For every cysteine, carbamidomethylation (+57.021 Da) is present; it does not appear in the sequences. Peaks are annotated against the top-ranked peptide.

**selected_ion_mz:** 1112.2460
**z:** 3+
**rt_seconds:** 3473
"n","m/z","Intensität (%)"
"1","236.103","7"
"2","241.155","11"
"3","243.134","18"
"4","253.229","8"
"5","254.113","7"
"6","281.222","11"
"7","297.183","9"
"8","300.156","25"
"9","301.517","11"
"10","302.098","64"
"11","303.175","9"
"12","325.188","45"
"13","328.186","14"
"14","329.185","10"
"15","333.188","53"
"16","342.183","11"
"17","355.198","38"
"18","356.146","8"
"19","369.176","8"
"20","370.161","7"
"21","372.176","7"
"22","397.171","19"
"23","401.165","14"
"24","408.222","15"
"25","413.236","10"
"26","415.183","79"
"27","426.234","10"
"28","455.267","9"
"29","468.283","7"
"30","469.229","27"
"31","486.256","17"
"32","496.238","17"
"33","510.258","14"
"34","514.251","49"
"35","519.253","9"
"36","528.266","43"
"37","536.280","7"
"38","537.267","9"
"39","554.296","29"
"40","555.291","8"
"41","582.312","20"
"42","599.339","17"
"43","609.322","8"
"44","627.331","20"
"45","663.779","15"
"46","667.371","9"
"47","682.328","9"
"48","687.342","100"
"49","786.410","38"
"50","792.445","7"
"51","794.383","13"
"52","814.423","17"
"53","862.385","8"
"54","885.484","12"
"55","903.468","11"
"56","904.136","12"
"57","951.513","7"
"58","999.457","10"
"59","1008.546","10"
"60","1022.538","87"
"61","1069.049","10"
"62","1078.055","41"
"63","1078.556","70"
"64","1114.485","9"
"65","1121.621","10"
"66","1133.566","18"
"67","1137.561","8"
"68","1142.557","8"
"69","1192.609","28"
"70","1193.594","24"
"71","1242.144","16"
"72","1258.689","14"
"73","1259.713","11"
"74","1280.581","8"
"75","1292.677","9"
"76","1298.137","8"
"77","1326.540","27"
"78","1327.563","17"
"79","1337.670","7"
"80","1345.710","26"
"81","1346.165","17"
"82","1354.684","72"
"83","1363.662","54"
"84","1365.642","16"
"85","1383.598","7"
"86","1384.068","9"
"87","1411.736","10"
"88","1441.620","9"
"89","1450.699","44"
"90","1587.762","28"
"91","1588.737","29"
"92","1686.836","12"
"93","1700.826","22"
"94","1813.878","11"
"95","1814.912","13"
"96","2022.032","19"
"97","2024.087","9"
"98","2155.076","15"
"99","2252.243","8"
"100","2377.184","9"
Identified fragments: 333.188 = y3 +SAR; 519.253 = y5 +AD; 687.342 = y7 +PA; 786.410 = y8 +V; 885.484 = y9 +V; 1022.538 = y10 +H; 1137.561 = y11 +D; 1363.662 = y13 +PE; 682.328 = y13++; 1450.699 = y14 +S; 1587.762 = y15 +H; 794.383 = y15++; 1700.826 = y16 +L; 2155.076 = y20; 1078.055 = y20++; 1192.609 = y22++ +TQ; 1242.144 = y23++ +V; 1354.684 = y25++ +PQ; 328.186 = b3 +LVD; 514.251 = b5 +GE; 627.331 = b6 +L; 951.513 = b9 +PQV; 1069.049 = y20-H2O++; 1133.566 = y21-NH3++; 1345.710 = y25-H2O++; 1346.165 = y25-NH3++; 496.238 = b5-H2O; 609.322 = b6-H2O; 486.256 = a5; 599.339 = a6; 243.134 = internal EL; 300.156 = internal GEL; 302.098 = internal DGE; 325.188 = internal PQV; 329.185 = internal QVT; 342.183 = internal PML; 401.165 = internal VDGE; 415.183 = internal DGEL; 426.234 = internal PQVT; 455.267 = internal PMLL; 554.296 = internal PQVTQ; 1078.556 = y20++ iso1
Top candidate: LVDGELPQVTQPMLLLHSPEDHVVPAADSAR [0.99]
PTMs: none
Calculated monoisotopic mass: 3333.7027 Da
Precursor mass error: +4.0 ppm
Backbone bonds with an ion: 17 of 30
Residues the ladder does not order: L1-D3, G4-E5, P7-Q8, T10-Q11, P12-L15, P19-E20, P25-A26, A27-D28, S29-R31

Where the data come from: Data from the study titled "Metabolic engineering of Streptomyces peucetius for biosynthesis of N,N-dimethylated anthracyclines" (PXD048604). The sample comes from Streptomyces peucetius subsp. caesius. The digestion used trypsin. Instrument: Q Exactive HF (fragmentation by HCD).